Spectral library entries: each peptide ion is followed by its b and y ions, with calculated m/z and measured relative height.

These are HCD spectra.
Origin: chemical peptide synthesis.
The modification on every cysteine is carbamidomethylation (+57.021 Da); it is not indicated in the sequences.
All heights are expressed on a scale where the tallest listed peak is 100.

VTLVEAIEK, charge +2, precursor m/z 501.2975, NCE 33
147.113 19 y1
201.123 50 b2
276.155 25 y2
314.207 7 b3
344.697 1 y6^2+
389.239 21 y3
401.239 2 y7^2+
413.276 1 b4
460.277 34 y4
589.319 63 y5
688.388 89 y6
801.472 100 y7
902.519 58 y8

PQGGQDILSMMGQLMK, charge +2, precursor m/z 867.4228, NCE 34
147.113 32 y1
226.119 100 b2
278.153 48 y2
283.140 29 b3
340.162 16 b4
391.237 30 y3
463.219 3 y8^2+
468.220 24 b5
519.296 12 y4
576.317 41 y5
583.247 55 b6
696.331 22 b7
707.358 31 y6
809.415 12 b8
838.398 25 y7
896.447 14 b9
925.430 63 y8
1027.488 14 b10
1038.514 52 y9
1151.599 24 y10
1158.528 6 b11
1266.625 23 y11
1343.608 10 b13
1394.684 6 y12
1451.705 10 y13
1508.727 41 y14
1636.786 4 y15

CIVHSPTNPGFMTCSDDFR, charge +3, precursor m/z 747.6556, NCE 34
175.119 20 y1
274.122 12 b2
299.144 2 b5^2+
322.187 100 y2
373.190 5 b3
398.195 3 b7^2+
437.214 21 y3
450.679 5 y7^2+
455.216 15 b8^2+
503.742 7 b9^2+
510.249 19 b4
532.253 13 b10^2+
552.241 8 y4
597.281 40 b5
605.787 3 b11^2+
639.273 28 y5
666.771 10 y11^2+
795.382 14 b7
799.304 51 y6
900.352 96 y7
909.425 79 b8
1031.392 81 y8
1063.499 38 b10
1178.460 34 y9
1210.567 10 b11
1235.482 22 y10
1332.535 12 y11

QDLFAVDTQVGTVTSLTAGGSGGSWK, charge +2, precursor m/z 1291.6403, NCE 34
147.113 7 y1
244.093 62 b2
333.192 14 y2
357.177 83 b3
420.224 14 y3
477.246 14 y4
504.245 29 b4
534.267 23 y5
575.282 24 b5
621.299 27 y6
674.351 13 b6
678.321 27 y7
735.342 88 y8
789.378 7 b7
806.379 65 y9
907.427 81 y10
1018.484 8 b9
1020.511 25 y11
1107.543 47 y12
1208.591 59 y13
1307.659 23 y14
1408.707 20 y15
1465.728 100 y16
1564.797 27 y17
1675.854 12 b16
1793.903 7 y19
1908.930 21 y20

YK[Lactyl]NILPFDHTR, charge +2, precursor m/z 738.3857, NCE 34
175.119 15 y1
276.167 3 y2
364.187 42 b2
386.690 1 y6^2+
413.226 36 y3
443.233 1 y7^2+
478.230 41 b3
499.775 5 y8^2+
528.253 4 y4
591.314 9 b4
656.854 2 y10^2+
675.321 3 y5
704.398 2 b5
772.374 100 y6
885.458 44 y7
998.542 20 y8
1112.585 56 y9

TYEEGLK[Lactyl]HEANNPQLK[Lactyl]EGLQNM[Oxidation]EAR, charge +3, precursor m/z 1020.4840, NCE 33
175.119 27 y1
246.156 29 y2
265.118 28 b2
375.199 17 y3
394.161 10 b3
522.234 5 y4
523.203 4 b4
636.277 30 y5
729.828 11 b12^2+
764.336 26 y6
778.355 6 b13^2+
801.401 20 y13^2+
842.384 6 b14^2+
877.420 13 y7
934.441 100 y8
1030.484 14 b8
1063.484 77 y9
1159.527 21 b9
1230.564 24 b10
1263.600 57 y10
1344.607 21 b11
1376.684 32 y11
1458.650 76 b12
1504.742 6 y12
1601.795 6 y13
1683.761 7 b14
1796.845 8 b15